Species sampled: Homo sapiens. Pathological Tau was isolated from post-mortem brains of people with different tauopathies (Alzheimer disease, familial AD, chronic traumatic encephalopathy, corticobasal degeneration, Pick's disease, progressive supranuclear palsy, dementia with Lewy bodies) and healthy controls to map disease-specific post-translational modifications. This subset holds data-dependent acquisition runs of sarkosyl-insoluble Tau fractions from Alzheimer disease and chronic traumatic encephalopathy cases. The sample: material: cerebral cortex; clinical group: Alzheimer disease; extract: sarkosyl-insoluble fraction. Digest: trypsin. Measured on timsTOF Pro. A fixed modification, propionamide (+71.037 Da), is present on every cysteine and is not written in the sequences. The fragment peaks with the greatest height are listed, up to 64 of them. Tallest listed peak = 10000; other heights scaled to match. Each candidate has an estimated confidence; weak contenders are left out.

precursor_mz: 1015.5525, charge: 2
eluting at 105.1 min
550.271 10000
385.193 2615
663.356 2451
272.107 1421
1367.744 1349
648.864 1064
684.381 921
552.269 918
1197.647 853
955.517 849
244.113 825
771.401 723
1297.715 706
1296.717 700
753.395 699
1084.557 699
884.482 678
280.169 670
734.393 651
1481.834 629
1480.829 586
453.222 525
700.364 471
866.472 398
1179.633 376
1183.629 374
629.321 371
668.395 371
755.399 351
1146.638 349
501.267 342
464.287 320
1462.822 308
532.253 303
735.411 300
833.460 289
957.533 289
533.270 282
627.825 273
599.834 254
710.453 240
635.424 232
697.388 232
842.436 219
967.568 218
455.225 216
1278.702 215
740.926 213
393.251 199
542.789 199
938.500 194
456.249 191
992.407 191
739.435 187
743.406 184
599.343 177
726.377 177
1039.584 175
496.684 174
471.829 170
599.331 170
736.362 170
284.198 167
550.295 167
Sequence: LGSGSVQAALAELVALPCLF
Match probability: 99%
PTMs: only the fixed ones; Molecular formula: C92H152N22O27S; Mass error: -0.7 ppm; Matched intensity: 74%; Bonds covered: 12 of 19; Protein: Neurocan core protein (NCAN, O14594); Protein's organism: Homo sapiens; Cleavage: one end was not made by the enzyme
Matched peaks: 244.113 int. PC-CO | 272.107 int. PC | 284.198 int. LVA | 385.193 int. LPC | 453.222 y3 | 501.267 b6 | 550.271 y4 | 629.321 b7 | 663.356 y5 | 700.364 b8 | 734.393 y6 | 743.406 a9 | 753.395 b9-H2O | 771.401 b9 | 833.460 y7 | 866.472 b10-H2O | 884.482 b10 | 938.500 b11-NH3 | 955.517 b11 | 1084.557 b12 | 1146.638 y10 | 1179.633 b13-H2O | 1197.647 b13 | 1278.702 b14-H2O | 1296.717 b14 | 1297.715 b14 M+1 | 1367.744 b15 | 1462.822 b16-H2O | 1480.829 b16 | 1481.834 b16 M+1